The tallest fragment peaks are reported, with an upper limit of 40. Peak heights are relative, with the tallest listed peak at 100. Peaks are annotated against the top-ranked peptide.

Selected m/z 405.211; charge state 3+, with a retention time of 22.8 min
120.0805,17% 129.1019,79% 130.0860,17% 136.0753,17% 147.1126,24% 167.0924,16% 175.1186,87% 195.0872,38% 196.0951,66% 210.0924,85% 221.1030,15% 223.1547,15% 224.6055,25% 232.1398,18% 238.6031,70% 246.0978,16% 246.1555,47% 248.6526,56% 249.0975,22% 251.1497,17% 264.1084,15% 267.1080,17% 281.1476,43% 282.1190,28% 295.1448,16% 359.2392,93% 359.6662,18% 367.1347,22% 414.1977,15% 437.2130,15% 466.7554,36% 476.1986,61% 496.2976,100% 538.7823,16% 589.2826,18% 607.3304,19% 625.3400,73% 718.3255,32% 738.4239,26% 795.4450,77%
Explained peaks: 175.1186: y1 +R; 246.1555: y2 +A; 359.2392: y3 +I; 496.2976: y4 +H; 248.6526: y4^2+; 625.3400: y5 +E; 738.4239: y6 +L; 795.4450: y7 +G; 466.7554: y8^2+ +H; 538.7823: y10^2+ +GS; 195.0872: b2 +HG; 282.1190: b3 +S; 210.0924: b4^2+ +H; 476.1986: b5 +G; 238.6031: b5^2+; 589.2826: b6 +L; 295.1448: b6^2+; 718.3255: b7 +E; 359.6662: b7^2+; 607.3304: y5-H2O; 264.1084: b3-H2O; 167.0924: a2; 223.1547: int. HI-CO; 249.0975: int. EH-H2O; 251.1497: int. HI; 267.1080: int. EH; 437.2130: int. HGLE
Match: HGSHGLEHIAR
Confidence: confident, 99%
Theoretical neutral mass: 1212.6112 Da | Explained intensity: 75% | Cleavages seen: 10 of 10 | Protein: Glycine dehydrogenase (decarboxylating), mitochondrial (GLDC, P23378) | Position in protein: 399-409

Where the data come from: The biological material was derived from Homo sapiens. Conditions of this sample: clinical group: histologically normal; time: fetal; material: liver; extract: basic reversed-phase peptide fractionation; method: basic reversed-phase fractionation, LTQ Orbitrap Elite; fraction: 15. Fragmented using HCD.